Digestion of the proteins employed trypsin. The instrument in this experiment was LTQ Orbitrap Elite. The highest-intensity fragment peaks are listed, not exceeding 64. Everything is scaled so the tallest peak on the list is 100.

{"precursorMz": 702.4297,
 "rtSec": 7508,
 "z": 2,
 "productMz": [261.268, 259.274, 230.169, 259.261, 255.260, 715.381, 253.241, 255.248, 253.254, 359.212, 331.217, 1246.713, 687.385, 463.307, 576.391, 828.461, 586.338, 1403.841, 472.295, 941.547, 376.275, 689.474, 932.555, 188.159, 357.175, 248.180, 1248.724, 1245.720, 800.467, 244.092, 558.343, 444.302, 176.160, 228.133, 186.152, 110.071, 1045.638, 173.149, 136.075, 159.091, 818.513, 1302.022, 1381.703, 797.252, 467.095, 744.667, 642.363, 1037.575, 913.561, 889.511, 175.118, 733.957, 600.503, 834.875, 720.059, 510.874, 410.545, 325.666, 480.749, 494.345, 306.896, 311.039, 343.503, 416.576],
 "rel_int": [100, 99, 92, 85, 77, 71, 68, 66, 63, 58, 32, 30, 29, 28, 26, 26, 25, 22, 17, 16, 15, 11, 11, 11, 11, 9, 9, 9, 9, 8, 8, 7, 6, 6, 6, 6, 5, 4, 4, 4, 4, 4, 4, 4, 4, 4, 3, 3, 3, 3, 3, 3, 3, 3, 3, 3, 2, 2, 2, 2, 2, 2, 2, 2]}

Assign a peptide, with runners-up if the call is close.
1) [TMT6plex]-ELNEILSK[TMT6plex]: 99%

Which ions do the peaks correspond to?
230.169: cleaved tag
715.381: b4
359.212: b1
331.217: a1
687.385: a4
463.307: y2
576.391: y3
828.461: b5
586.338: b3
1403.841: parent
472.295: b2
941.547: b6
376.275: y1
689.474: y4
932.555: y6
357.175: int LNE
800.467: a5
558.343: a3
444.302: a2
1045.638: y7
818.513: y5

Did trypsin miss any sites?
None present.

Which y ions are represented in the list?
y1, y2, y3, y4, y5, y6 and y7.

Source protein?
Acetyltransferase component of pyruvate dehydrogenase complex (MGAL_10B087080, A0A8B6D7A5), residues 314 to 321.